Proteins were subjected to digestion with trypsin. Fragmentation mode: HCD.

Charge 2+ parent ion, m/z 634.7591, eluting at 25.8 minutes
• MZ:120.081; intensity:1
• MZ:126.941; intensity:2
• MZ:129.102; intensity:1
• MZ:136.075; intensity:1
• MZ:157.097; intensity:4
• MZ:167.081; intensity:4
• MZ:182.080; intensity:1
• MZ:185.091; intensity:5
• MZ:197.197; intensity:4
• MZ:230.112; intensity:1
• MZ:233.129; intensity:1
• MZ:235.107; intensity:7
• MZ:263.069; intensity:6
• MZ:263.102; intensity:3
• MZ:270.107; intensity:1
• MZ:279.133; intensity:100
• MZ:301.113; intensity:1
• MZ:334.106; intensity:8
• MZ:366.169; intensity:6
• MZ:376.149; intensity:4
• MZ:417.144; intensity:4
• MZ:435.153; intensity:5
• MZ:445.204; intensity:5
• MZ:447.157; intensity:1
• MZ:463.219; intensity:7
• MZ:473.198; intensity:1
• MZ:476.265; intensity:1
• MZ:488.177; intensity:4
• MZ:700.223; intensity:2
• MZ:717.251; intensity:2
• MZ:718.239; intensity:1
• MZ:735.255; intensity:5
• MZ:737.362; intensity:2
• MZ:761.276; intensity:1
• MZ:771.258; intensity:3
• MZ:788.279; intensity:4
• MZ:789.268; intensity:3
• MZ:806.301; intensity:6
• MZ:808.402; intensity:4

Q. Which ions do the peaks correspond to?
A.
136.075: imm Y
157.097: internal PS-CO
167.081: internal PS-H2O
182.080: y1+
185.091: internal PS
263.069: b2+
270.107: b3-CH4SO+
279.133: y2+
301.113: internal AND
334.106: b3+
366.169: y3+
417.144: b4-H2O+
435.153: b4+
445.204: y4-H2O+
463.219: y4+
488.177: b5-H2O+
717.251: b7-H2O+
718.239: b7-NH3+
735.255: b7+
788.279: b8-H2O+
789.268: b8-NH3+
806.301: b8+

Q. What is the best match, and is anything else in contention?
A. M[+15.9949]DATANDAPSPY (prob. 99%)

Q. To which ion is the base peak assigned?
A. The peak at m/z 279.133 belongs to y2+, i.e. the last 2 residues (PY), charge 1+.